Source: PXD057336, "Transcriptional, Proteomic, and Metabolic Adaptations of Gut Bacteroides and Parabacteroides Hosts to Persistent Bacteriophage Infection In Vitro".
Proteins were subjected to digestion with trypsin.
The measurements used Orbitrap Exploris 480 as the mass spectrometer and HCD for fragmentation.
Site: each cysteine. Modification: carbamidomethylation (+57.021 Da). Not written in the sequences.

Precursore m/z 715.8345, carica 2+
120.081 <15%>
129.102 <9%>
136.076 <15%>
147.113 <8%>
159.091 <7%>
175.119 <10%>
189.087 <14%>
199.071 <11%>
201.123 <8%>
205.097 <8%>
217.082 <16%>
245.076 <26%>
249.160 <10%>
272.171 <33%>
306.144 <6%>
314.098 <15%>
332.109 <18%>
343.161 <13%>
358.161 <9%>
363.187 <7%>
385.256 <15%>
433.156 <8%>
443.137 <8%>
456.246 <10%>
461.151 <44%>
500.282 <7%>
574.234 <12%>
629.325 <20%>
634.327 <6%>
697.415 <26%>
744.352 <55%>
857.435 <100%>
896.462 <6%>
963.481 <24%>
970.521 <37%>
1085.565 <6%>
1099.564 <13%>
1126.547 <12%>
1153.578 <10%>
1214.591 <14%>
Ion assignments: {"175.119": "y1", "272.171": "y2", "385.256": "y3", "500.282": "y4", "629.325": "y5", "744.352": "y6", "857.435": "y7", "970.521": "y8", "1099.564": "y9", "1214.591": "y10", "217.082": "b2", "332.109": "b3", "461.151": "b4", "574.234": "b5", "199.071": "b2-H2O", "314.098": "b3-H2O", "443.137": "b4-H2O", "189.087": "a2", "433.156": "a4", "245.076": "int DE", "358.161": "int DEI"}
Proposed peptides:
#1 DTDEILDEDIPR, 99%
PTMs: none | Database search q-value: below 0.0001 | Neutral mass: 1429.654 Da
Further peaks fit a co-eluting peptide: FGTYGDAMLITDK [z=2] - y1 147.113, b2 205.097, b3 306.144, y3 363.187, y9 963.481, y10 1126.547